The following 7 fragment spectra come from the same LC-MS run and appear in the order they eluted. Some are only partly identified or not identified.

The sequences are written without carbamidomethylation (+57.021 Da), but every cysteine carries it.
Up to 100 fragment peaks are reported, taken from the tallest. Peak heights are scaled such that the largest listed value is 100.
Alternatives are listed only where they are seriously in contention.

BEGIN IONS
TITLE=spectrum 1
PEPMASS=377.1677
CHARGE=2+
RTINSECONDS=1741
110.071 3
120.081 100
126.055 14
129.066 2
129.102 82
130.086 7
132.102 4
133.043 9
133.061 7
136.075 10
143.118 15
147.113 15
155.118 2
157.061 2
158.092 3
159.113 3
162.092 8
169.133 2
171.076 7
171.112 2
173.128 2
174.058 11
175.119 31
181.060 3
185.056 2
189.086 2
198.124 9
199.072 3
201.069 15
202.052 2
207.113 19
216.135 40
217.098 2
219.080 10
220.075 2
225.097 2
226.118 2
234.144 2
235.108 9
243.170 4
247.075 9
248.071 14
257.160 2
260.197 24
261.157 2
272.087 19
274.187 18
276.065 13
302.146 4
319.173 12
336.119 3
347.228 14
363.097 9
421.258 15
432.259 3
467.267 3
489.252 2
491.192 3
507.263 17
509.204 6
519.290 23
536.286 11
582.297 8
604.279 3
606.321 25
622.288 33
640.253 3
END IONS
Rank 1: no reliable match

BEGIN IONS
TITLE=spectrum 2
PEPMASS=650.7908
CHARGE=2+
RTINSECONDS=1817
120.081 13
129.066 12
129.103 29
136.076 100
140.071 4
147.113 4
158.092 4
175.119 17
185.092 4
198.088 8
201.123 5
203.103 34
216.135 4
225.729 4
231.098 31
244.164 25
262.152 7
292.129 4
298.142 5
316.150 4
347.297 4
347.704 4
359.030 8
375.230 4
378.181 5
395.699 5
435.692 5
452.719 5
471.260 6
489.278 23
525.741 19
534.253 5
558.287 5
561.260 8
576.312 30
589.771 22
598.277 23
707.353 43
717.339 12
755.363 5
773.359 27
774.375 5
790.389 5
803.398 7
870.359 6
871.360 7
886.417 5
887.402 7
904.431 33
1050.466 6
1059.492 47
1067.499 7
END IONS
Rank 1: not identified

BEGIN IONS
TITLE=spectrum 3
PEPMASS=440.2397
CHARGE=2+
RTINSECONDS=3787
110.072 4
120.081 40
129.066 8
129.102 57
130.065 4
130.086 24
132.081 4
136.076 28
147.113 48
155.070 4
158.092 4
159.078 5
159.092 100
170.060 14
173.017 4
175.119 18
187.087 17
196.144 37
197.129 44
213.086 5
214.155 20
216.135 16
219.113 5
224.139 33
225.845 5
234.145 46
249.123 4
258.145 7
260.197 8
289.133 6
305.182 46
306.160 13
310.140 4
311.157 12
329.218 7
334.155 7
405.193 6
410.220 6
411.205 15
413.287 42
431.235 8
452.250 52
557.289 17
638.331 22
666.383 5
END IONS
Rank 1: QLWFASK
ID confidence: 0.95
Chemical formula: C43H62N10O10
Precursor error: -0.2 ppm
Matched intensity: 68%
Cleavages seen: 5 of 6
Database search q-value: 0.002
Peak annotations: 120.081 -> immonium F, 129.102 -> y1-H2O, 130.086 -> y1-NH3, 147.113 -> y1, 159.078 -> int. AS, 159.092 -> immonium W, 214.155 -> a2, 216.135 -> y2-H2O, 219.113 -> int. FA, 224.139 -> b2-H2O, 234.145 -> y2, 305.182 -> y3, 306.160 -> int. WF-CO, 311.157 -> y5-NH3++, 334.155 -> int. WF, 405.193 -> int. WFA, 410.220 -> b3-H2O, 411.205 -> b3-NH3, 431.235 -> p-H2O++, 452.250 -> y4, 557.289 -> b4-H2O, 638.331 -> y5

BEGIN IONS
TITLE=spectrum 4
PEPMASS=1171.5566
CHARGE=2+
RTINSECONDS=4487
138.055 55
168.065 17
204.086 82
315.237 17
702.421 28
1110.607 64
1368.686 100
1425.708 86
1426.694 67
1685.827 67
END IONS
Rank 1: LDANENPYGPPPEVNEALGSMK
ID confidence: 0.60
Peak annotations: 1368.686 -> y13, 1425.708 -> y14, 1685.827 -> y16

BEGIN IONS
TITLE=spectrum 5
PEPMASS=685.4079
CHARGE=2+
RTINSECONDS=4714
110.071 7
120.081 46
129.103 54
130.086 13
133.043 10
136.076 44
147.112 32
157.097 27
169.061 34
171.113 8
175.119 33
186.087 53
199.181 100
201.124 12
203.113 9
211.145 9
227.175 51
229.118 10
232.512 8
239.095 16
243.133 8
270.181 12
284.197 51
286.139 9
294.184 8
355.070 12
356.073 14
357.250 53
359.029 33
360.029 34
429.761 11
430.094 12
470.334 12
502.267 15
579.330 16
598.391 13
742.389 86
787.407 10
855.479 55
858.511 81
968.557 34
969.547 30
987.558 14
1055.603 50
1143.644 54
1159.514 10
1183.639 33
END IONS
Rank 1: no reliable match

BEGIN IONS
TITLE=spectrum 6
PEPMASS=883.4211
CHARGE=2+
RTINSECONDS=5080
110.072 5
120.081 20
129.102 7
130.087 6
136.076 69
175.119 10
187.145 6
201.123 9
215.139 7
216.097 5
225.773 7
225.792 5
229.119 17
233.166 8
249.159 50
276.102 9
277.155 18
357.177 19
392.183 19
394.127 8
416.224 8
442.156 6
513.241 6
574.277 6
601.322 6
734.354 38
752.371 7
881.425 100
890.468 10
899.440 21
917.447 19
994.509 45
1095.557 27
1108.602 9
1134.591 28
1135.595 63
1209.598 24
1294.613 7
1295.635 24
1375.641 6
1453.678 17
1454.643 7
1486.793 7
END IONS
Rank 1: unknown

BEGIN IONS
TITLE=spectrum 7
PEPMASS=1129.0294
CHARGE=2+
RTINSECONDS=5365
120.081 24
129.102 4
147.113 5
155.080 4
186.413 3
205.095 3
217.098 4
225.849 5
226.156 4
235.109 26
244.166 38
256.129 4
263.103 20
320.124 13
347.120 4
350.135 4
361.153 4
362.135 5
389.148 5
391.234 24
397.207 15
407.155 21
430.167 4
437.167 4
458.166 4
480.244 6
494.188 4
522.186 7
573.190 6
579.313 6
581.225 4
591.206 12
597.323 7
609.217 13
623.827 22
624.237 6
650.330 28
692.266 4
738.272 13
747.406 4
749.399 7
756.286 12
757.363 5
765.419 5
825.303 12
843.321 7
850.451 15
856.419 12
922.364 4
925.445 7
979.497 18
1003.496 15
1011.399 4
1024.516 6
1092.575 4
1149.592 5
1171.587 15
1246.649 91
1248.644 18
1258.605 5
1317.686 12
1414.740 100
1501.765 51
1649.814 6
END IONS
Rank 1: no reliable match

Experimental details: The sample was sourced from Solanum lycopersicum. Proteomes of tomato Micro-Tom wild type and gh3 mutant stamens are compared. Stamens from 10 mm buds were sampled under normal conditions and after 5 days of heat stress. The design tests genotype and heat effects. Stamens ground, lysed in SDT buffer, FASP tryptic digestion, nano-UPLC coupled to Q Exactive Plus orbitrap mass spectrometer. The proteins underwent trypsin digestion.